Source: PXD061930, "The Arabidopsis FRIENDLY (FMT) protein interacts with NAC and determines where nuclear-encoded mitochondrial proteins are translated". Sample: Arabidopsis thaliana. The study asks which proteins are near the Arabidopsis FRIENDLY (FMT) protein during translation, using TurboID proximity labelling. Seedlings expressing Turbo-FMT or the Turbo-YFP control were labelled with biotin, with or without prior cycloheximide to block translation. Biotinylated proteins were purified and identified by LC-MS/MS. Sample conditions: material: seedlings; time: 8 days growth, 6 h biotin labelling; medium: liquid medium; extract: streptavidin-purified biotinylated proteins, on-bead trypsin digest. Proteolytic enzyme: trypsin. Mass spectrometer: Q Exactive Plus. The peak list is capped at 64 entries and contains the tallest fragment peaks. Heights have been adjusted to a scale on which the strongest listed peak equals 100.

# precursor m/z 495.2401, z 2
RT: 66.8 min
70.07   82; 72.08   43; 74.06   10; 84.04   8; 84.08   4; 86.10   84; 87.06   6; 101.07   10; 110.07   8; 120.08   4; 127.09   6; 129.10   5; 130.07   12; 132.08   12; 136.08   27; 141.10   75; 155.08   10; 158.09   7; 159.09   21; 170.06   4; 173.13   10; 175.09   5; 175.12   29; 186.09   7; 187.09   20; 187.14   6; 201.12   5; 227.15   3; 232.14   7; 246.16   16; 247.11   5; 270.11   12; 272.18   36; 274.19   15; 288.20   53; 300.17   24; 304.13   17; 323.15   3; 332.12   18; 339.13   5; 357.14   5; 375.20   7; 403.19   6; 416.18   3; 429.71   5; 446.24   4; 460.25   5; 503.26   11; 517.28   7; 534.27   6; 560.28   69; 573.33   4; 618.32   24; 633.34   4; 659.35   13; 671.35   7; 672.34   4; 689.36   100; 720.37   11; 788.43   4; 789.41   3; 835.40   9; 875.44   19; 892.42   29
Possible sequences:
1) PGDSVMDIR | 0.99
Elemental formula: C40H68N12O15S | Monoisotopic mass: 988.4648 Da | Backbone bonds with an ion: 7 of 8 | Neutral mass: 988.466 Da | Termini: one end was not made by the enzyme | Order taken from the database: M6-D7
Ions assigned: [(86.10, "Imm-L/I"), (70.07, "Imm-P"), (288.20, "y2"), (72.08, "Imm-V"), (892.42, "y8"), (175.12, "y1"), (270.11, "b3"), (720.37, "y6"), (155.08, "b2"), (835.40, "y7"), (158.09, "y1-NH3"), (127.09, "a2"), (534.27, "y4"), (339.13, "b4-H2O"), (357.14, "b4"), (633.34, "y5")]